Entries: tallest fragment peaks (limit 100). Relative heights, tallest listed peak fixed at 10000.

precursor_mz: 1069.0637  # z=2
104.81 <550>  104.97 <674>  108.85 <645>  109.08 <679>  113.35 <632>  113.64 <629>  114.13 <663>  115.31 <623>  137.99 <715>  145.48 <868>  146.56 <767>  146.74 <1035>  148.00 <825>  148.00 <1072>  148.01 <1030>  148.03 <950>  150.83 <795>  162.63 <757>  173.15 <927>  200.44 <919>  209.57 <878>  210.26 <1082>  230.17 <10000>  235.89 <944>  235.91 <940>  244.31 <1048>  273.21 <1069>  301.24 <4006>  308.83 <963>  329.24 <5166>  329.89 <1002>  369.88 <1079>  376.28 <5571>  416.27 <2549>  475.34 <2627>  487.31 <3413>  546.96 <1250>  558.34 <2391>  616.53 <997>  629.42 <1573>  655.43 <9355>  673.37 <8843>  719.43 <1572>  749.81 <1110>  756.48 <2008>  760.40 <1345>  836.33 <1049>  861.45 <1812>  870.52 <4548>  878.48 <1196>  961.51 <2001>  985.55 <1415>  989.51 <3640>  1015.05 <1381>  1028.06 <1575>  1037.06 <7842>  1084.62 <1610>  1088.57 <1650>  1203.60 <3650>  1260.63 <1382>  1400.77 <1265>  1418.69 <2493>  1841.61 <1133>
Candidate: [+229.1629]-VSAADSTQVDGGTPM[+15.9949]VK[+229.1629]
ID confidence: 0.99
Next best: none in contention
Chemical formula: C84[13C]8H155N21[15N]2O32S
Calculated mass: 2136.1138 Da
Mass error: -0.5 ppm
Protein: Band 4.1-like protein 1 (Epb41l1, Q9Z2H5)
Protein positions: 720-736
Organism: Mus musculus
Neutral mass: 2136.113 Da
Order not shown by the fragments: G12-T13, P14-M15
What each peak is: 230.17: whole tag | 301.24: a1 | 329.24: b1 | 376.28: y1 | 416.27: b2 | 475.34: y2 | 487.31: b3 | 558.34: b4 | 655.43: y4-CH4SO | 673.37: b5 | 719.43: y4 | 756.48: y5-CH4SO | 760.40: b6 | 861.45: b7 | 870.52: y7-CH4SO | 961.51: a8 | 985.55: y8-CH4SO | 989.51: b8 | 1037.06: precursor-CH4SO++ | 1084.62: y9-CH4SO | 1088.57: b9 | 1203.60: b10 | 1260.63: b11 | 1418.69: b13

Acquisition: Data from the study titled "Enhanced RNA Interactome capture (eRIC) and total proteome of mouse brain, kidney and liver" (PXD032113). organism=Mus musculus. Recorded for this sample: strain: C57BL/6J; genotype: wild type. Digestion protease: trypsin. The instrument used was Orbitrap Fusion Lumos.